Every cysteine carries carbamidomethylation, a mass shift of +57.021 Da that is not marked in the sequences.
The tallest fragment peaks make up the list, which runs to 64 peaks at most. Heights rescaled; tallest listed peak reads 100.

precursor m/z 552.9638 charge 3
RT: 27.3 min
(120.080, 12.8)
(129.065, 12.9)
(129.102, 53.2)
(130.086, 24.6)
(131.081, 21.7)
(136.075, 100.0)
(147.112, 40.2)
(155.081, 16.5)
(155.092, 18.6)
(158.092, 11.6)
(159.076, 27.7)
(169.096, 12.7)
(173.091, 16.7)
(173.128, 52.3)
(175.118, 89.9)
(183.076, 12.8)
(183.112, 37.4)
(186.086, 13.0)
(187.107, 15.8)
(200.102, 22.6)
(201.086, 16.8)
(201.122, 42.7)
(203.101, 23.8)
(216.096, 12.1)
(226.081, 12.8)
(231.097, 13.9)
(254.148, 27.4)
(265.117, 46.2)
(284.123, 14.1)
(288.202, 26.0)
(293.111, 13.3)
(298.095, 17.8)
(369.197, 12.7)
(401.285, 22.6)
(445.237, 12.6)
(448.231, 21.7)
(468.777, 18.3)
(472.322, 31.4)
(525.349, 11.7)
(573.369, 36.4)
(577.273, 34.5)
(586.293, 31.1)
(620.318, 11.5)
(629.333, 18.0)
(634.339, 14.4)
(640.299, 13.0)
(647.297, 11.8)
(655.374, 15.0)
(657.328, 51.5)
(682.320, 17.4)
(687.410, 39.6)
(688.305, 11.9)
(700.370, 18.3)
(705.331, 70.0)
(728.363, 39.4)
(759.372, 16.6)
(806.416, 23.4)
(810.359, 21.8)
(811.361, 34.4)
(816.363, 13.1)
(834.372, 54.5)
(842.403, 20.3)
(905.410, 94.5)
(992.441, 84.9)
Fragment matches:
175.118	y1
657.328	b6
687.410	y6
728.363	b7
573.369	y5
472.322	y4
586.293	b5
288.202	y2
401.285	y3
842.403	b8
700.370	a7
629.333	a6
640.299	b6-NH3
158.092	y1-NH3
Candidate: QRETAAANQNTALIR
Conf.: confident
Modified residues: none
Molecular formula: C67H117N25O24
Monoisotopic mass: 1655.8703 Da
Share of listed intensity explained: 25%
Bonds covered: 10 of 14
Observed mass: 1655.870 Da
Residues the ladder does not order: Q1-A5

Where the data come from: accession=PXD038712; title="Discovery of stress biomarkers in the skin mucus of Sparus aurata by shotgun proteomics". Species: Sparus aurata. The sample: material: skin mucus; treatment: hypoxia. The digest was prepared with trypsin. Instrument | Q Exactive.